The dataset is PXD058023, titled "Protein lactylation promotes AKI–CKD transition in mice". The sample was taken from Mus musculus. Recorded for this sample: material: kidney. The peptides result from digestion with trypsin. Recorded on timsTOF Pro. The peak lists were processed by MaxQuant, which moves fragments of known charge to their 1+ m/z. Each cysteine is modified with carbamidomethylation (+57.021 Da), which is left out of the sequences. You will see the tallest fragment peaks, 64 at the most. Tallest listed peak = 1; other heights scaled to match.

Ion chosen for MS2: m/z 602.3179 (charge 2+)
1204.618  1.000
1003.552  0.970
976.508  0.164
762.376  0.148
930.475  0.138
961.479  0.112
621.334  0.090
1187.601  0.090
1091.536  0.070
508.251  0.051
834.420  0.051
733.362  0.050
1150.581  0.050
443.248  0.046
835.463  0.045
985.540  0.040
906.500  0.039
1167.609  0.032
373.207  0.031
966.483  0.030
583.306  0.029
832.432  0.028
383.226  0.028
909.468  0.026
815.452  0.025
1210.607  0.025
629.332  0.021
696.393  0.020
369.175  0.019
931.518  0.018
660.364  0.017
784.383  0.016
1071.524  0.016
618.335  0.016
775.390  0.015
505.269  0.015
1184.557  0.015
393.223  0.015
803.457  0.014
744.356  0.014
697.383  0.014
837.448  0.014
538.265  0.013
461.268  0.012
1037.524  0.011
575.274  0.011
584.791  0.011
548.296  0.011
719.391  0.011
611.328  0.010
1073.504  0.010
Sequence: AEPAK[hydroxyisobutyryl]IDAFR
Chance of being right: 0.90
Next best: none
Modified residues: hydroxyisobutyrylation on K5; Matched intensity: 37%; Bond coverage: 6 of 9; From protein: Phosphoglycerate kinase 1 (Pgk1, P09411); Location: 142-151; Residues the ladder does not order: A1-E2, A8-R10
Assignments:
1204.618  1.000 [n/a]
1003.552  0.970 [y_8]
976.508  0.164 [n/a]
762.376  0.148 [n/a]
930.475  0.138 [n/a]
961.479  0.112 [n/a]
621.334  0.090 [y_5]
1187.601  0.090 [n/a]
1091.536  0.070 [n/a]
508.251  0.051 [y_4]
834.420  0.051 [n/a]
733.362  0.050 [n/a]
1150.581  0.050 [n/a]
443.248  0.046 [internal-K[hydroxyisobutyryl]ID]
835.463  0.045 [y_6]
985.540  0.040 [y_8-H2O]
906.500  0.039 [y_7]
1167.609  0.032 [n/a]
373.207  0.031 [n/a]
966.483  0.030 [n/a]
583.306  0.029 [b_5]
832.432  0.028 [n/a]
383.226  0.028 [internal-PAK[hydroxyisobutyryl]]
909.468  0.026 [n/a]
815.452  0.025 [n/a]
1210.607  0.025 [n/a]
629.332  0.021 [n/a]
696.393  0.020 [b_6]
369.175  0.019 [b_4]
931.518  0.018 [n/a]
660.364  0.017 [n/a]
784.383  0.016 [n/a]
1071.524  0.016 [n/a]
618.335  0.016 [n/a]
775.390  0.015 [n/a]
505.269  0.015 [n/a]
1184.557  0.015 [n/a]
393.223  0.015 [y_3]
803.457  0.014 [n/a]
744.356  0.014 [n/a]
697.383  0.014 [n/a]
837.448  0.014 [n/a]
538.265  0.013 [n/a]
461.268  0.012 [n/a]
1037.524  0.011 [n/a]
575.274  0.011 [n/a]
584.791  0.011 [n/a]
548.296  0.011 [n/a]
719.391  0.011 [n/a]
611.328  0.010 [n/a]
1073.504  0.010 [n/a]